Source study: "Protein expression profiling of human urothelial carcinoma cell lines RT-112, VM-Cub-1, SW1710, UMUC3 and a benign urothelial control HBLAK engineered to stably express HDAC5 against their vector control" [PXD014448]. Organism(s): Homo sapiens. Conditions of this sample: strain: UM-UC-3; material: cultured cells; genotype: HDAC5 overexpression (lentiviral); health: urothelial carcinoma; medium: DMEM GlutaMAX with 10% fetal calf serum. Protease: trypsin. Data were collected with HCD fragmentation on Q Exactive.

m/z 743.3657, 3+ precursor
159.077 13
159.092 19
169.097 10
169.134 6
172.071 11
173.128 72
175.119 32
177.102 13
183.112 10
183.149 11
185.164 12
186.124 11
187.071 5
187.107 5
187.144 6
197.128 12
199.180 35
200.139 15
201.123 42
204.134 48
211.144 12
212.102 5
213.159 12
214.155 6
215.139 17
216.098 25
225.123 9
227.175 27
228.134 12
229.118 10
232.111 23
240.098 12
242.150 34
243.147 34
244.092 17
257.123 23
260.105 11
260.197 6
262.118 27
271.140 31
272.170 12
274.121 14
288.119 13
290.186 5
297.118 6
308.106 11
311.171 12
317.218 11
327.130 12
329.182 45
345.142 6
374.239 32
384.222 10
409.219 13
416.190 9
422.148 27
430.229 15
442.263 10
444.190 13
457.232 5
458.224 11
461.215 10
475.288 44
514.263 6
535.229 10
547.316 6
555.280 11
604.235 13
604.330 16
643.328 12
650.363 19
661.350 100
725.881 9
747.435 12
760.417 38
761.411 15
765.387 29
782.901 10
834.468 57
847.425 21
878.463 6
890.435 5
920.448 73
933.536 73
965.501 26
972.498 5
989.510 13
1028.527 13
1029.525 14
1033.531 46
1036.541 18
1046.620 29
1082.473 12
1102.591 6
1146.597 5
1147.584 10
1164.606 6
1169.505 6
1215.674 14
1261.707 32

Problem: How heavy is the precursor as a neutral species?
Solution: M = (m/z − 1.00728) × 3 = 2227.075 Da.

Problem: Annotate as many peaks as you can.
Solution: 173.128 = a2 | 183.112 = b2-H2O | 186.124 = y2-H2O | 187.107 = y2-NH3 | 201.123 = b2 | 204.134 = y2 | 228.134 = internal-GIG | 288.119 = internal-GET | 311.171 = b3-H2O | 317.218 = y3 | 329.182 = b3 | 345.142 = internal-GETG | 374.239 = y4 | 422.148 = internal-C(+57.02)FN | 461.215 = internal-QQGF | 475.288 = y5 | 514.263 = b5 | 535.229 = internal-C(+57.02)FNI | 604.330 = y6 | 661.350 = y7 | 760.417 = y8 | 920.448 = y9 | 1033.531 = y10 | 1082.473 = b9

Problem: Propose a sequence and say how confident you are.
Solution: SIQQGFC(+57.02)FNILC(+57.02)VGETGIGK (prob. 0.99)

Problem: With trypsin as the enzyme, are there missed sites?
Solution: None were missed.

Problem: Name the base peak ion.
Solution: That peak, m/z 661.350, is y7: the last 7 residues (GETGIGK), charge 1+.

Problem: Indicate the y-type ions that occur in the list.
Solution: y2, y3, y4, y5, y6, y7, y8, y9 and y10.

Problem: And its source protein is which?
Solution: Septin-10 (SEPTIN10, Q9P0V9), residues 60 to 79.